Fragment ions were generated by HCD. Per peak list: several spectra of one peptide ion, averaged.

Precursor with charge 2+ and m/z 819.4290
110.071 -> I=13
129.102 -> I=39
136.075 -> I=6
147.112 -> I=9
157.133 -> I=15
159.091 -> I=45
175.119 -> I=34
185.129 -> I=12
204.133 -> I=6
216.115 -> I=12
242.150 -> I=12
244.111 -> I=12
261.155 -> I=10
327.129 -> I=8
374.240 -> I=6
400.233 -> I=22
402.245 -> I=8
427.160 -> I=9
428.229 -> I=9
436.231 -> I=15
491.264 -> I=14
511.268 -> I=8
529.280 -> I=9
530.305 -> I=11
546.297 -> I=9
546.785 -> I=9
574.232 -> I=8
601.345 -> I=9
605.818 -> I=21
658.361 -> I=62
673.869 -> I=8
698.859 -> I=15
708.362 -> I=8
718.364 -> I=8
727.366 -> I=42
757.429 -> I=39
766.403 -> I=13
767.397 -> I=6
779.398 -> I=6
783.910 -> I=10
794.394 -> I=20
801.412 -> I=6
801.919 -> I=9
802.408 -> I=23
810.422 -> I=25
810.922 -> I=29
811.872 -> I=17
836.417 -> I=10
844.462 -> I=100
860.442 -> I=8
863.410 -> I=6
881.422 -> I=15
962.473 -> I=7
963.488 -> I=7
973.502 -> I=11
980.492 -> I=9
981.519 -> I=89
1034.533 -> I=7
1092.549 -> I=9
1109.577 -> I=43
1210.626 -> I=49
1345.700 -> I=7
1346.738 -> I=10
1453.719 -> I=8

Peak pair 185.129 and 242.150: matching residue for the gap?
Gap of 57.021 observed, consistent with residue mass 57.021 for glycine (G).

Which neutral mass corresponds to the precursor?
It comes to 1636.843 Da, via (m/z − 1.00728) × 2.

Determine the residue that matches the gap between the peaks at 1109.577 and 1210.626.
That is a gap of 101.049, so it matches threonine (T) (residue mass 101.048).

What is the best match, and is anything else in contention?
ALGWTQHSVGAQNIR
How sure: 0.99
Lower-ranked matches: none close

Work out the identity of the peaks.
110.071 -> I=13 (imm(H))
129.102 -> I=39 (?)
136.075 -> I=6 (?)
147.112 -> I=9 (?)
157.133 -> I=15 (a2)
159.091 -> I=45 (imm(W))
175.119 -> I=34 (y1)
185.129 -> I=12 (b2)
204.133 -> I=6 (?)
216.115 -> I=12 (int GW-28)
242.150 -> I=12 (b3)
244.111 -> I=12 (int GW)
261.155 -> I=10 (?)
327.129 -> I=8 (?)
374.240 -> I=6 (?)
400.233 -> I=22 (a4)
402.245 -> I=8 (y3)
427.160 -> I=9 (?)
428.229 -> I=9 (b4)
436.231 -> I=15 (?)
491.264 -> I=14 (y9^2)
511.268 -> I=8 (b5-18)
529.280 -> I=9 (b5)
530.305 -> I=11 (y4)
546.297 -> I=9 (?)
546.785 -> I=9 (y10-17^2)
574.232 -> I=8 (?)
601.345 -> I=9 (y5)
605.818 -> I=21 (y11^2)
658.361 -> I=62 (y6)
673.869 -> I=8 (?)
698.859 -> I=15 (y12^2)
708.362 -> I=8 (?)
718.364 -> I=8 (y13-18^2)
727.366 -> I=42 (y13^2)
757.429 -> I=39 (y7)
766.403 -> I=13 (a7)
767.397 -> I=6 (a7 13C)
779.398 -> I=6 (?)
783.910 -> I=10 (y14^2)
794.394 -> I=20 (b7)
801.412 -> I=6 (?)
801.919 -> I=9 (?)
802.408 -> I=23 (?)
810.422 -> I=25 (parent-18^2)
810.922 -> I=29 (parent-17^2)
811.872 -> I=17 (?)
836.417 -> I=10 (?)
844.462 -> I=100 (y8)
860.442 -> I=8 (?)
863.410 -> I=6 (b8-18)
881.422 -> I=15 (b8)
962.473 -> I=7 (b9-18)
963.488 -> I=7 (b9-18 13C)
973.502 -> I=11 (?)
980.492 -> I=9 (b9)
981.519 -> I=89 (y9)
1034.533 -> I=7 (?)
1092.549 -> I=9 (y10-17)
1109.577 -> I=43 (y10)
1210.626 -> I=49 (y11)
1345.700 -> I=7 (?)
1346.738 -> I=10 (?)
1453.719 -> I=8 (y13)